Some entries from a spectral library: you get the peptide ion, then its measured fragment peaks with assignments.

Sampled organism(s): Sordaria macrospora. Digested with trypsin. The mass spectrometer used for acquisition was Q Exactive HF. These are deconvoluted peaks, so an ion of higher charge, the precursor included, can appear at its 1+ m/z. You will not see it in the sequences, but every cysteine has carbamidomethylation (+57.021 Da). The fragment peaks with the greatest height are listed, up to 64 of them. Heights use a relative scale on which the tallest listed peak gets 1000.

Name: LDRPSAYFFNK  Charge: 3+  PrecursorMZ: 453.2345
m=119.050 i=34
m=120.081 i=973 "Imm-F"
m=129.103 i=517 "y1-H2O"
m=130.087 i=141 "y1-NH3"
m=136.076 i=1000 "Imm-Y"
m=147.113 i=301 "y1"
m=156.139 i=77
m=157.134 i=37
m=171.149 i=30
m=175.119 i=102
m=183.150 i=34
m=185.129 i=34
m=199.181 i=942
m=201.123 i=33 "a2"
m=209.092 i=32
m=215.140 i=37
m=226.119 i=188
m=226.155 i=58
m=227.176 i=360
m=233.165 i=33
m=243.147 i=52 "y2-H2O"
m=244.130 i=149 "y2-NH3"
m=244.166 i=514
m=245.166 i=110
m=255.108 i=73
m=261.156 i=371 "y2"
m=262.141 i=123
m=267.149 i=73 "internal-FF-CO"
m=272.134 i=69 "internal-DR"
m=283.144 i=93 "internal-YF-CO"
m=295.145 i=89 "internal-FF"
m=306.676 i=65
m=311.138 i=67 "internal-YF"
m=385.218 i=96 "b3"
m=391.197 i=77 "y3-NH3"
m=393.181 i=106
m=408.225 i=327 "y3"
m=435.187 i=82
m=464.217 i=105
m=515.287 i=34
m=527.257 i=48
m=551.295 i=74 "b5-H2O"
m=555.293 i=360 "y4"
m=565.269 i=284
m=569.304 i=139 "b5"
m=574.328 i=113
m=594.337 i=52
m=612.350 i=371 "a6"
m=640.343 i=493 "b6"
m=678.348 i=775
m=690.319 i=64
m=714.341 i=73
m=718.357 i=56 "y5"
m=775.404 i=126
m=775.412 i=152 "a7"
m=785.379 i=95
m=791.434 i=180
m=803.410 i=109 "b7"
m=804.401 i=33
m=809.394 i=35
m=837.389 i=120
m=956.460 i=32 "y8-NH3"
m=1098.488 i=69
m=1244.610 i=217 "y10"
Match probability: 99%

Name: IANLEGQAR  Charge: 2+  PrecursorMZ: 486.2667
m=69.071 i=19
m=70.066 i=117
m=72.082 i=124
m=75.056 i=15
m=84.045 i=49 "Imm-E-H2O"
m=84.081 i=128
m=86.097 i=1000 "Imm-L/I"
m=87.056 i=77 "Imm-N"
m=88.040 i=16
m=101.072 i=47 "Imm-Q"
m=102.056 i=42 "Imm-E"
m=110.072 i=34
m=120.081 i=353
m=129.103 i=157
m=130.086 i=43
m=136.076 i=47
m=141.066 i=16
m=147.113 i=89
m=157.134 i=293 "a2"
m=158.093 i=31 "y1-NH3"
m=169.062 i=45
m=171.113 i=17
m=175.120 i=142 "y1"
m=183.114 i=51
m=185.129 i=253 "b2"
m=186.088 i=108 "internal-AN"
m=186.125 i=15
m=191.118 i=77
m=200.140 i=125 "internal-NL-CO"
m=211.108 i=21
m=214.119 i=16
m=219.113 i=18
m=224.101 i=15
m=228.135 i=161 "internal-NL"
m=235.111 i=14
m=246.156 i=34 "y2"
m=246.182 i=47
m=254.150 i=35
m=268.141 i=16
m=288.203 i=39
m=299.172 i=180 "b3"
m=300.667 i=46
m=356.207 i=30 "y3-H2O"
m=377.183 i=15
m=414.207 i=17 "y4-NH3"
m=416.251 i=104
m=431.237 i=370 "y4"
m=542.272 i=27 "y5-H2O"
m=544.319 i=18
m=560.279 i=393 "y5"
m=645.353 i=68
m=673.364 i=173 "y6"
m=683.345 i=14
m=732.349 i=54
m=744.423 i=45
m=759.379 i=18
m=770.376 i=59 "y7-NH3"
m=786.447 i=35
m=787.263 i=15
m=787.408 i=354 "y7"
m=841.422 i=37 "y8-NH3"
m=845.433 i=32
m=858.447 i=230 "y8"
m=1308.695 i=27
Match probability: 99%

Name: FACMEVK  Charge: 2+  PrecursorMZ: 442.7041
m=70.066 i=957
m=72.082 i=202 "Imm-V"
m=74.061 i=45
m=84.045 i=93 "Imm-E-H2O"
m=84.082 i=365 "Imm-K-NH3"
m=86.097 i=794
m=101.072 i=41
m=102.056 i=85 "Imm-E"
m=112.088 i=39
m=114.103 i=65
m=120.081 i=1000 "Imm-F"
m=127.087 i=100
m=129.103 i=314 "y1-H2O"
m=130.087 i=69 "y1-NH3"
m=133.043 i=52 "Imm-C(cam)"
m=136.076 i=220
m=141.103 i=70
m=147.113 i=153 "y1"
m=155.082 i=81
m=169.133 i=41
m=173.129 i=51
m=175.119 i=144
m=183.113 i=324
m=187.145 i=37
m=191.118 i=201 "a2"
m=197.128 i=71
m=199.181 i=190
m=201.124 i=124
m=215.140 i=49
m=219.113 i=67 "b2"
m=233.166 i=39
m=244.166 i=95
m=246.181 i=81 "y2"
m=247.143 i=46
m=271.213 i=49
m=274.187 i=67
m=275.210 i=46
m=283.145 i=112
m=285.654 i=78
m=286.145 i=38
m=292.080 i=48
m=312.188 i=48
m=329.196 i=70
m=357.214 i=43 "y3-H2O"
m=368.194 i=57
m=385.180 i=46
m=401.250 i=41
m=417.251 i=48
m=421.122 i=102 "internal-CME"
m=428.256 i=37
m=460.254 i=82
m=473.253 i=106
m=475.715 i=51
m=488.323 i=95
m=506.271 i=42 "y4"
m=526.312 i=161
m=570.301 i=496
m=630.438 i=52
m=658.432 i=99
m=659.417 i=138
m=666.297 i=104 "y5"
m=667.354 i=142
m=737.335 i=116 "y6"
m=772.490 i=42
Match probability: 99%